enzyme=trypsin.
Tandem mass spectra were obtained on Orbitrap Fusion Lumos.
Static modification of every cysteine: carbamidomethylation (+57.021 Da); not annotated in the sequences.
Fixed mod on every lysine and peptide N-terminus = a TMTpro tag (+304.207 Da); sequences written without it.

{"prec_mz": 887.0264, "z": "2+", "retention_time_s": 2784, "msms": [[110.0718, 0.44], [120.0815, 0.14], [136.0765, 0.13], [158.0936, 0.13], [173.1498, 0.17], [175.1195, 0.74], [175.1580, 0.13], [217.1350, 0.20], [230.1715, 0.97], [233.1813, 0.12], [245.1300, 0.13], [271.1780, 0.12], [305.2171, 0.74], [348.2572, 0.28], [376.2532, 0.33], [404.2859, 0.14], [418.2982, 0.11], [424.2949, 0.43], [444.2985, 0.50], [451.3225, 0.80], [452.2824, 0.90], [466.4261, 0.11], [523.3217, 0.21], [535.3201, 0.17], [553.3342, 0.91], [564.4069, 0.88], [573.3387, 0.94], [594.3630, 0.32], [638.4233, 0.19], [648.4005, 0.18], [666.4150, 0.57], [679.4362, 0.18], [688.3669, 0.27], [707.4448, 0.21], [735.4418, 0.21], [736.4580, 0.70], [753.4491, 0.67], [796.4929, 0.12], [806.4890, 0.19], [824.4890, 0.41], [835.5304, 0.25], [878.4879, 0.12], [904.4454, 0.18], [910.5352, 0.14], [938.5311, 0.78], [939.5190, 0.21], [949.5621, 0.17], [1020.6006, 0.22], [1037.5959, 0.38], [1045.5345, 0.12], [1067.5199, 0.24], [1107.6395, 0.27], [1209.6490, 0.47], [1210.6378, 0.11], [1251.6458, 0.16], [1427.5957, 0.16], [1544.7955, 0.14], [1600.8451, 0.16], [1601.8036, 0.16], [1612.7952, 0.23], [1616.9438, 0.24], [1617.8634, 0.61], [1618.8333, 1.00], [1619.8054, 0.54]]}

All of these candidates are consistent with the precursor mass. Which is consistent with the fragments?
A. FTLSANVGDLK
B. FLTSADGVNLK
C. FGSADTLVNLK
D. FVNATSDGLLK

A, namely FTLSANVGDLK. Match counts for b and y ions: 16 for A, 11 for B, 4 for C and 5 for D.

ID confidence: high, 99%
Peak labels:
- imm F, 120.0815
- tag ion, 305.2171
- a1, 424.2949
- y1, 451.3225
- b1, 452.2824
- b2-H2O, 535.3201
- b2, 553.3342
- y2, 564.4069
- a3, 638.4233
- b3-H2O, 648.4005
- b3, 666.4150
- y3, 679.4362
- b4-H2O, 735.4418
- y4, 736.4580
- b4, 753.4491
- a5, 796.4929
- b5-H2O, 806.4890
- b5, 824.4890
- y5, 835.5304
- a6, 910.5352
- b6, 938.5311
- y6, 949.5621
- y7, 1020.6006
- b7, 1037.5959
- y8, 1107.6395
- b9, 1209.6490